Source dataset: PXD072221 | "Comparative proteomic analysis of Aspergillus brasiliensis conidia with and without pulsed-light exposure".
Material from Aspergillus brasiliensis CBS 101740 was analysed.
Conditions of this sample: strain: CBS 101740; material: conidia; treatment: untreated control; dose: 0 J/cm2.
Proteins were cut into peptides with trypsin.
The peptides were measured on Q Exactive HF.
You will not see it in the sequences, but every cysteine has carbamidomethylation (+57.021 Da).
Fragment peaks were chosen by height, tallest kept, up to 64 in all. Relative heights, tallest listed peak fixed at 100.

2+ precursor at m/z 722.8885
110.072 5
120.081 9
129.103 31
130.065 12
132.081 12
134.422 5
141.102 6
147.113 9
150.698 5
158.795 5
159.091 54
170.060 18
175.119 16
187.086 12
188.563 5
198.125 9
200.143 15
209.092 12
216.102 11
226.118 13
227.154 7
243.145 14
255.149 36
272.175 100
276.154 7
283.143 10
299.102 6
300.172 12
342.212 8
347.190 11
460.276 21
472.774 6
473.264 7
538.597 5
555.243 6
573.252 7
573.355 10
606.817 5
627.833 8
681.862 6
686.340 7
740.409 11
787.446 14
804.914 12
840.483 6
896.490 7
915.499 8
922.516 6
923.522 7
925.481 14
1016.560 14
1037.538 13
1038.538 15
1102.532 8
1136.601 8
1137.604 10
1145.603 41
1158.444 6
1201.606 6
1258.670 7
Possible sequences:
#1 WIETQDVILAEK 99%
Molecular formula: C66H105N15O21 | Monoisotopic mass: 1443.7609 Da | Share of listed intensity explained: 44% | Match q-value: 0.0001 | Protein match: Fatty acid synthase subunit alpha (ASPBRDRAFT_205359, A0A1L9UUG5) | Location: 28-39
Fragment annotation: [(147.113, "y1"), (276.154, "y2"), (347.190, "y3"), (460.276, "y4"), (573.355, "y5"), (787.446, "y7"), (915.499, "y8"), (1016.560, "y9"), (1145.603, "y10"), (1258.670, "y11"), (300.172, "b2"), (129.103, "y1-18"), (272.175, "a2"), (159.091, "immonium W")]